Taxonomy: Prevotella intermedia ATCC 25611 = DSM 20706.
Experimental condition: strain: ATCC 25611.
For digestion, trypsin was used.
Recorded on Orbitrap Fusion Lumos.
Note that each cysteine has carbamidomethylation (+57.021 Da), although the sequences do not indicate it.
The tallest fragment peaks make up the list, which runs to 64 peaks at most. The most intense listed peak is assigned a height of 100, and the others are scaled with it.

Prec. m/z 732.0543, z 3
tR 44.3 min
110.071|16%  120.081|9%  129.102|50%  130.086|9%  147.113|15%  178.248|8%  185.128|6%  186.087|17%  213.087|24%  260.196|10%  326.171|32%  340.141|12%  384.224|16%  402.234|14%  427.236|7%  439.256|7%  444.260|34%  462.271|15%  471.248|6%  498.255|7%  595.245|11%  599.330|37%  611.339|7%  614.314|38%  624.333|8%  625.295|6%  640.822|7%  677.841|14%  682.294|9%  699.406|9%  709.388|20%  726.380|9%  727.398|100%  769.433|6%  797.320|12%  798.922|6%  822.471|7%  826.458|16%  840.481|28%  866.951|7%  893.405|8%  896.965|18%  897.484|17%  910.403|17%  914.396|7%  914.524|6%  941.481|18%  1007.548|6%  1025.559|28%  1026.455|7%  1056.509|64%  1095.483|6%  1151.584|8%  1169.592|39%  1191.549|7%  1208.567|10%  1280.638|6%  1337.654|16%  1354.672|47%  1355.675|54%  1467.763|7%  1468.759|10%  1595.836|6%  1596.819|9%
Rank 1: KTATPDIIGQLDDNIHW[Oxidation]IK (prob. 0.90)
Modifications: oxidation on W17; Calculated mass: 2193.1430 Da; Error: -0.9 ppm; Explained intensity: 82%; Bonds covered: 12 of 18; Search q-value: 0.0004; Protein: Urocanate hydratase (hutU, A0A2A6EE48)
Annotated peaks: y1 = 147.11; y2 = 260.20; y3 = 462.27; y4 = 599.33; y6 = 826.46; y7 = 941.48; y7 2+ = 471.25; y8 = 1056.51; y9 = 1169.59; y11 = 1354.67; y11 2+ = 677.84; y12 = 1467.76; y15 2+ = 896.97; b4 = 402.23; b6 = 614.31; b7 = 727.40; b8 = 840.48; b10 = 1025.56; b15 = 1595.84; b16 2+ = 866.95; y1-H2O = 129.10; y1-NH3 = 130.09; y3-H2O = 444.26; y9-H2O = 1151.58; y10-NH3 2+ = 640.82; y11-NH3 = 1337.65; b4-H2O = 384.22; b7-H2O = 709.39; b8-H2O = 822.47; b10-H2O = 1007.55; a7 = 699.41; p-NH3 3+ = 726.38; internal GQ = 186.09; internal PD = 213.09; internal PDI = 326.17; internal HW[Oxidation] = 340.14; internal PDII = 439.26; internal PDIIGQ = 624.33; Imm-H = 110.07; y11 13C = 1355.68; y12 13C = 1468.76